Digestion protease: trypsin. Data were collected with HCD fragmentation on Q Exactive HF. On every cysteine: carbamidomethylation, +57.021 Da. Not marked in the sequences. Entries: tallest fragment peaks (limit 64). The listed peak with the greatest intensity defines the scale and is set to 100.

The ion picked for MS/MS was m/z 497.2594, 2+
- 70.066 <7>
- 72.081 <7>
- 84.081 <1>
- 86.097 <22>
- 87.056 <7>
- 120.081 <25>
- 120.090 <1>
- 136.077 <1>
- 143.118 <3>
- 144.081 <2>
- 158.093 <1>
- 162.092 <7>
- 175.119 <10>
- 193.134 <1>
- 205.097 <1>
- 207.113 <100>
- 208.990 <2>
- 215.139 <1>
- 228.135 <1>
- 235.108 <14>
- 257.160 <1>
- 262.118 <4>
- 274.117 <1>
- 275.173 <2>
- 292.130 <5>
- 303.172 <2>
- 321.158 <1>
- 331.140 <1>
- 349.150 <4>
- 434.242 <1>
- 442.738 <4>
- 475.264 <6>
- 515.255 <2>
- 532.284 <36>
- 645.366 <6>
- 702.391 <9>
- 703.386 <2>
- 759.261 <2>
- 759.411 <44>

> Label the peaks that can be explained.
175.119 = y1, 475.264 = y5, 532.284 = y6, 645.366 = y7, 702.391 = y8, 759.411 = y9, 235.108 = b2, 292.130 = b3, 349.150 = b4, 158.093 = y1-17, 257.160 = y2-17, 515.255 = y6-17, 274.117 = b3-18, 331.140 = b4-18, 207.113 = a2, 321.158 = a4, 205.097 = int(FG), 228.135 = int(GGL), 262.118 = int(FGG), 72.081 = immonium V, 86.097 = immonium L/I, 120.081 = immonium F

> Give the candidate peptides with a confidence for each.
SFGGLGGGSVR
How sure: 99%

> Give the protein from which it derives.
Keratin, type I cytoskeletal 19 (KRT19, P08727), residues 14 to 24.

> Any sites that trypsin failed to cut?
It has none.